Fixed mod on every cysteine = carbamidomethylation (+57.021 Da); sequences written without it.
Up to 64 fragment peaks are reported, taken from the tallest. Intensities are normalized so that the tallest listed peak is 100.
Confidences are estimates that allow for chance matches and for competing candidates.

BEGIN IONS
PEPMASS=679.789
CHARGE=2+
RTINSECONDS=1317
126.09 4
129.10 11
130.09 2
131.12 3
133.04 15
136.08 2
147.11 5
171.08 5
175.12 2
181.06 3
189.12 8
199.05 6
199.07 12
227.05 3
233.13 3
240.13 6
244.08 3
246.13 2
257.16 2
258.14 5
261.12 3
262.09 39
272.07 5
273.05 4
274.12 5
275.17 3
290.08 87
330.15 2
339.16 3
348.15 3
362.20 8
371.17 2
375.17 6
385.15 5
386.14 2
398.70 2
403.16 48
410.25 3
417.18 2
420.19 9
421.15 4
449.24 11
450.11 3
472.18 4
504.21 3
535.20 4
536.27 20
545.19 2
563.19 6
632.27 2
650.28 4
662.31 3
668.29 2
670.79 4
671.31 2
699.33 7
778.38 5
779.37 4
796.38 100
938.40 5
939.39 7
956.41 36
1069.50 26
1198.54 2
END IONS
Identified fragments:
* 796.38 = y7+
* 290.08 = b2+
* 403.16 = b3+
* 262.09 = a2+
* 956.41 = y8+
* 1069.50 = y9+
* 536.27 = y5+
* 133.04 = a1+
* 129.10 = y1-H2O+
* 449.24 = y4+
* 362.20 = y3+
* 699.33 = y6+
* 939.39 = y8-NH3+
* 375.17 = a3+
* 563.19 = b4+
* 147.11 = y1+
* 385.15 = b3-H2O+
* 258.14 = y2-NH3+
* 274.12 = internal LC
* 938.40 = y8-H2O+
* 778.38 = y7-H2O+
* 272.07 = b2-H2O+
* 535.20 = a4+
* 650.28 = internal PYSSSQ
* 421.15 = internal CPY
* 233.13 = internal PY-CO
* 261.12 = internal PY
* 275.17 = y2+
* 348.15 = internal PYS
* 130.09 = y1-NH3+
* 246.13 = internal LC-CO
* 1198.54 = y10+
* 257.16 = y2-H2O+
* 136.08 = Y immonium
* 371.17 = internal LCP
* 330.15 = internal PYS-H2O
* 398.70 = y7++
* 545.19 = b4-H2O+
Match: CELCPYSSSQK (confidence 99%)
Theoretical neutral mass: 1357.5642 Da; Matched intensity: 83%; Order not shown by the fragments: none

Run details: Conditions of this sample: run type: standard. How were the ions fragmented? By HCD. Origin: chemical peptide synthesis.